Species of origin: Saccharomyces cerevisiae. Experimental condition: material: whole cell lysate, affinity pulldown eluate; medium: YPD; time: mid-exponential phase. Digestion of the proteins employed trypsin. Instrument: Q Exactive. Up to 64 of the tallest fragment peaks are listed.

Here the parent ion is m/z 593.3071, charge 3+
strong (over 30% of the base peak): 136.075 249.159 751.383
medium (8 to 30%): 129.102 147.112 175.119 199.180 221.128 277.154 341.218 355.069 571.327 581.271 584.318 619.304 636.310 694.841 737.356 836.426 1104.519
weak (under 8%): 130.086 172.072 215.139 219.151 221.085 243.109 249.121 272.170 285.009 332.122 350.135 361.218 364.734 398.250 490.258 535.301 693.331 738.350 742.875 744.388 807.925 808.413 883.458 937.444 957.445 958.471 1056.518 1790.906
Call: YILQRPTATDEESVR
Confidence: 0.99
Modifications: none | Formula: C76H124N22O27 | Calculated monoisotopic mass: 1776.9006 Da | Cleavages seen: 8 of 14 | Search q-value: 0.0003 | From protein: Cop9 signalosome complex subunit 12 (CSN12, P47130) | Organism: Saccharomyces cerevisiae | Observed mass: 1776.899 Da
Marked peaks: y13++ = 751.383, Y immonium = 136.075, a2+ = 249.159, y1+ = 175.119, b11-NH3++ = 636.310, y5+ = 619.304, b2+ = 277.154, y12++ = 694.841, y10+ = 1104.519, int. LQR = 398.250, y13-NH3++ = 742.875, y4+ = 490.258, y3+ = 361.218, y14++ = 807.925